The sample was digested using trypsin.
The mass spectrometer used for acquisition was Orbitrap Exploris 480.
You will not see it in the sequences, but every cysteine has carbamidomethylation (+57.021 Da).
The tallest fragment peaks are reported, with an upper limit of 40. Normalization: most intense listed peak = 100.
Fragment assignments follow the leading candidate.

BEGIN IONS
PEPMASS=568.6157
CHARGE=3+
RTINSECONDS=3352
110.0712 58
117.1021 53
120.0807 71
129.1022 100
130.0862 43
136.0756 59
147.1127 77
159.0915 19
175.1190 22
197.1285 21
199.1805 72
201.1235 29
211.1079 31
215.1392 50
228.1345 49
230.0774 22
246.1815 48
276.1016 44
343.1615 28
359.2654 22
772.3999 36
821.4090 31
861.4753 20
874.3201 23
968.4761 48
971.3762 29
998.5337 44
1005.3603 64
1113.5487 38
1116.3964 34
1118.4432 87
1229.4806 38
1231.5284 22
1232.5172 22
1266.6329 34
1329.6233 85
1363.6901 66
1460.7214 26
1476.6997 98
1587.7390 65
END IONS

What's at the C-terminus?
Lysine (K)

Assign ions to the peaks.
110.0712: imm(H)
120.0807: imm(F)
129.1022: y1-H2O
130.0862: y1-NH3
147.1127: y1
211.1079: b2-NH3
228.1345: b2
246.1815: y2
359.2654: y3
861.4753: y7
998.5337: y8
1329.6233: y11
1476.6997: y12
1587.7390: y13-NH3

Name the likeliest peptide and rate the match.
VQFSEDHEEMIIVK 99%

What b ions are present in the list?
b2.

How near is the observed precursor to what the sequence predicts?
Since the calculated m/z is 568.6152, the error works out to +1.0 ppm.

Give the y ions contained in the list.
y1, y2, y3, y7, y8, y11 and y12.